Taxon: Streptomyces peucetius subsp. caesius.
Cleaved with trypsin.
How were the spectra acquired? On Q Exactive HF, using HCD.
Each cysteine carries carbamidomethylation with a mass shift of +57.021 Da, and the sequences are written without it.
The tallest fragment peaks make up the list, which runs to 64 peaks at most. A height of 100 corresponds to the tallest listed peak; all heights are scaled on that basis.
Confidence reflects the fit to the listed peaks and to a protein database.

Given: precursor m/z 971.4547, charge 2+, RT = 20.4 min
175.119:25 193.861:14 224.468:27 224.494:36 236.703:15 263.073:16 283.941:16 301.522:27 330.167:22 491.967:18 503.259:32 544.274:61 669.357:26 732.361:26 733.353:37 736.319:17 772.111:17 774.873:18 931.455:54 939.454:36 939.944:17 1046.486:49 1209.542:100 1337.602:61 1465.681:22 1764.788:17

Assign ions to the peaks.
{"175.119": "y1", "503.259": "y4", "732.361": "y6", "931.455": "y8", "1046.486": "y9", "1209.542": "y10", "1337.602": "y11", "1465.681": "y12", "330.167": "b3", "733.353": "b6", "669.357": "b6-CH4SO", "939.454": "precursor-CH4SO 2+"}

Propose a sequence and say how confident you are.
LTDM[+15.9949]KQYDQATQAQER (almost certain)

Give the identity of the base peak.
For m/z 1209.542, the assignment is y10: the last 10 residues (YDQATQAQER), charge 1+.

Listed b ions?
b3 and b6.

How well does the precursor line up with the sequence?
m/z calculated: 971.4522. Resulting error: +2.6 ppm.